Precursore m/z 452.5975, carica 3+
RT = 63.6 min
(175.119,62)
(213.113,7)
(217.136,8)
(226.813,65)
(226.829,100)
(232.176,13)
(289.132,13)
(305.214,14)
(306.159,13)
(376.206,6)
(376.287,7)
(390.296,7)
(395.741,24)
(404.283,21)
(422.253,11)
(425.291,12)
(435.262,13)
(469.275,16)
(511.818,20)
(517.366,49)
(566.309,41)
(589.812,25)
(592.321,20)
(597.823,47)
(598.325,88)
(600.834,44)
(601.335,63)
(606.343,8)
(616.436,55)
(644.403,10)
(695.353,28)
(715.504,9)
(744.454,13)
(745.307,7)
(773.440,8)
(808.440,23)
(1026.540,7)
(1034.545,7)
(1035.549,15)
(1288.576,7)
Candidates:
* [+304.2071]-SRLEFLMR (firm)
Theoretical neutral mass: 1354.7716 Da; Cleavages seen: 6 of 7; Precursor neutral mass: 1354.771 Da; Residues the ladder does not order: S1-R2
Matched peaks: y1 = 175.12 | y4 = 566.31 | y5 = 695.35 | b4^2 = 395.74 | y6 = 808.44 | b5^2 = 469.28 | tag ion = 305.21 | y2-NH3 = 289.13 | y2 = 306.16 | b3-NH3 = 644.40 | b4-NH3 = 773.44

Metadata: organism=Bdellovibrio bacteriovorus HD100. The sample: strain: HD100 and K-12 MG1655; material: cell pellet; genotype: wild type; medium: Ca/HEPES buffer. Digest: trypsin. Instrument = Orbitrap Fusion Lumos.